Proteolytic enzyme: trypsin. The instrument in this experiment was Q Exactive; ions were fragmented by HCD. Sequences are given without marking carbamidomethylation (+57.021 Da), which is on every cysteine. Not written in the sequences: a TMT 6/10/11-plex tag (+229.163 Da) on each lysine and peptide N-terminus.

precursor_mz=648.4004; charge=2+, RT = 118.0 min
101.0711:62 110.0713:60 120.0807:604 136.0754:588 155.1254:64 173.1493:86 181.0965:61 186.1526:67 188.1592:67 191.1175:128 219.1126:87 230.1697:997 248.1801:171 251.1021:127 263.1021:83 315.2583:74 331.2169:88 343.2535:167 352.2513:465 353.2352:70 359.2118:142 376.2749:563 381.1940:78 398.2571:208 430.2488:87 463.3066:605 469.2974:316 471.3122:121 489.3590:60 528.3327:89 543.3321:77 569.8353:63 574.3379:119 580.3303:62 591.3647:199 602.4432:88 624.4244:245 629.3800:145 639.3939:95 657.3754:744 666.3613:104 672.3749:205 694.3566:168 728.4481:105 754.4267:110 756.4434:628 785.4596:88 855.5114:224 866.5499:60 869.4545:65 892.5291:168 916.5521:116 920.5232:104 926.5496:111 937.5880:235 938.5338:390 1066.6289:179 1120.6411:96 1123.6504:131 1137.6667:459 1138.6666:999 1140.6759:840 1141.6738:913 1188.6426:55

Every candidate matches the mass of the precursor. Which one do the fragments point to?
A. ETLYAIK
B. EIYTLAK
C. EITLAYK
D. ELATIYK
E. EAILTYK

E
Counting the matched b and y ions gives 6 for A, 5 for B, 5 for C, 6 for D and 8 for E.

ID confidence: strong
Labelled peaks: immonium Y at 136.0754, whole tag at 230.1697, a1 at 331.2169, b1 at 359.2118, y1 at 376.2749, b2 at 430.2488, y6 2+ at 469.2974, b3 at 543.3321, precursor-H2O 2+ at 639.3939, y5 at 866.5499, a6 at 892.5291, b6 at 920.5232, y6 at 937.5880